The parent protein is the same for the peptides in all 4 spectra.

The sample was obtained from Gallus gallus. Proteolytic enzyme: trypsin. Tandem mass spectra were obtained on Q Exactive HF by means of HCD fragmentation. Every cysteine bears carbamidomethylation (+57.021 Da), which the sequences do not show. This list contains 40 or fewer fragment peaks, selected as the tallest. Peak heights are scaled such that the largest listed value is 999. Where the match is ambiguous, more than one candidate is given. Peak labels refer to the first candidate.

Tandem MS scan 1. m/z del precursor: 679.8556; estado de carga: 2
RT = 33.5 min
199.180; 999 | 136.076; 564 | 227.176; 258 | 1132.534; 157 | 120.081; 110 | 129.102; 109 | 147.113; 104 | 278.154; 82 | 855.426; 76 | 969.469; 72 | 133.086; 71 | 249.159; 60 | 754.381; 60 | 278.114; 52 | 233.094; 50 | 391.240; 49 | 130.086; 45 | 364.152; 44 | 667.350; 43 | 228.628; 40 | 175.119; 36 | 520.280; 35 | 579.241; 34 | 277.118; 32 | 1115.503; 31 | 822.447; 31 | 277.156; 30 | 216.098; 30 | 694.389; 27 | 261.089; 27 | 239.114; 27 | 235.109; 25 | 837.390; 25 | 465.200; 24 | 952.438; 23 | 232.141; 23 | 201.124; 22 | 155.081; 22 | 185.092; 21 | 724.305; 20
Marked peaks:
  147.113 y1+ +K
  278.154 y2+ +M
  391.240 y3+ +I
  520.280 y4+ +E
  667.350 y5+ +F
  754.381 y6+ +S
  855.426 y7+ +T
  969.469 y8+ +N
  1132.534 y9+ +Y
  227.176 b2+ +II
  129.102 y1-H2O+
  130.086 y1-NH3+
  952.438 y8-NH3+
  1115.503 y9-NH3+
  199.180 a2+
  216.098 int NT
  235.109 int SF
  249.159 int IY-CO
  277.118 int FE
  277.156 int IY
  278.114 int YN
  364.152 int SFE
  465.200 int TSFE
  120.081 immonium F
  136.076 immonium Y
Leading candidate: IIYNTSFEIMK
How sure: 99%

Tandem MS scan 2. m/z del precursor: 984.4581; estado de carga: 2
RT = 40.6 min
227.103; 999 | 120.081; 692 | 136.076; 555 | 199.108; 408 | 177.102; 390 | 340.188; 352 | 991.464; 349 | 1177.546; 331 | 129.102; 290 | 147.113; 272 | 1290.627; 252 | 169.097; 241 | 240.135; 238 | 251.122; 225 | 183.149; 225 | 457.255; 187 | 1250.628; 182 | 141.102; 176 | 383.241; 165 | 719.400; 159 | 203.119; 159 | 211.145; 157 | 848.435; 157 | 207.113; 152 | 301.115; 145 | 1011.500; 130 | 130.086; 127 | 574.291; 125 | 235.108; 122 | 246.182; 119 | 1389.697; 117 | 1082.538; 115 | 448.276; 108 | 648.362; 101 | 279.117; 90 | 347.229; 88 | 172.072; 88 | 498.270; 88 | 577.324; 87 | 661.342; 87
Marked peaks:
  147.113 y1+ +K
  246.182 y2+ +V
  383.241 y3+ +H
  498.270 y4+ +D
  991.464 y8+
  1177.546 y9+ +W
  1290.627 y10+ +L
  1389.697 y11+ +V
  279.117 b2+ +FM
  129.102 y1-H2O+
  130.086 y1-NH3+
  251.122 a2+
  301.115 int NGE
  120.081 immonium F
  136.076 immonium Y
Leading candidate: FMNGEVLWGSWYDHVK
How sure: 99%

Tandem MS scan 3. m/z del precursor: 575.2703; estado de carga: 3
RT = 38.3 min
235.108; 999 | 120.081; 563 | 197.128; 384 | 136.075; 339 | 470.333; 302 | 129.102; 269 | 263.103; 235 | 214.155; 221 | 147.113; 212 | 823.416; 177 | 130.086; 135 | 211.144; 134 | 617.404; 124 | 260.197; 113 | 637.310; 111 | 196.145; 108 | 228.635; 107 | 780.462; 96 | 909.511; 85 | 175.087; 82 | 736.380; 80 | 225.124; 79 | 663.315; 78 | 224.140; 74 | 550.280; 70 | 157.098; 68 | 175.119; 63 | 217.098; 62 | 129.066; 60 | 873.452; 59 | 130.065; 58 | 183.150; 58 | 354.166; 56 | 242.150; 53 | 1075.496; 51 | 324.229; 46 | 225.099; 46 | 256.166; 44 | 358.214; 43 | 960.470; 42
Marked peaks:
  175.119 y1+ +R
  550.280 y4+ +PFM
  637.310 y5+ +S
  736.380 y6+ +V
  823.416 y7+ +S
  960.470 y8+ +H
  1075.496 y9+ +D
  263.103 b2+ +DF
  235.108 a2+
  256.166 int VGV
  120.081 immonium F
Leading candidate: DFVGVMDHSVSPFMR
How sure: 99%

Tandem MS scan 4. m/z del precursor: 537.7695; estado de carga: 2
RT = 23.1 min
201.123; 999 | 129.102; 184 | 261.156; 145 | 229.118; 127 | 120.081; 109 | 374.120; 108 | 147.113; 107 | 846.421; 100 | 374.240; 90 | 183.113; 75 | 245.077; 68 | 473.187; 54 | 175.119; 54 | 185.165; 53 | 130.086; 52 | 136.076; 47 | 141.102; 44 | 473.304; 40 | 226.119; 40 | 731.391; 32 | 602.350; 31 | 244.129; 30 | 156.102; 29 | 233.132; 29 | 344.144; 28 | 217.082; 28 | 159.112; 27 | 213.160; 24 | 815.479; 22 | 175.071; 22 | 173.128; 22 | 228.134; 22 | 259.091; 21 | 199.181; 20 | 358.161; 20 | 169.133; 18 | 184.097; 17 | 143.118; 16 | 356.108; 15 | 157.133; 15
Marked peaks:
  147.113 y1+ +K
  261.156 y2+ +N
  374.240 y3+ +L
  473.304 y4+ +V
  602.350 y5+ +E
  731.391 y6+ +E
  846.421 y7+ +D
  229.118 b2+ +DL
  344.144 b3+ +D
  473.187 b4+ +E
  129.102 y1-H2O+
  130.086 y1-NH3+
  244.129 y2-NH3+
  201.123 a2+
  185.165 int VL-CO
  213.160 int VL
  217.082 int DE-CO
  228.134 int LN
  245.077 int DE
  259.091 int EE
  356.108 int DEE-H2O
  358.161 int LDE
  374.120 int DEE
Leading candidate: DLDEEVLNK
How sure: 99%

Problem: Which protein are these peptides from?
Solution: Sulfotransferase (SULT1C, Q90WR6).

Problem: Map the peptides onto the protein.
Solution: FMNGEVLWGSWYDHVK (174-189), DLDEEVLNK (226-234), IIYNTSFEIMK (235-245), DFVGVMDHSVSPFMR (255-269).

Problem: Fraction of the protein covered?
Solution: Covered residues: 51/307 (17%).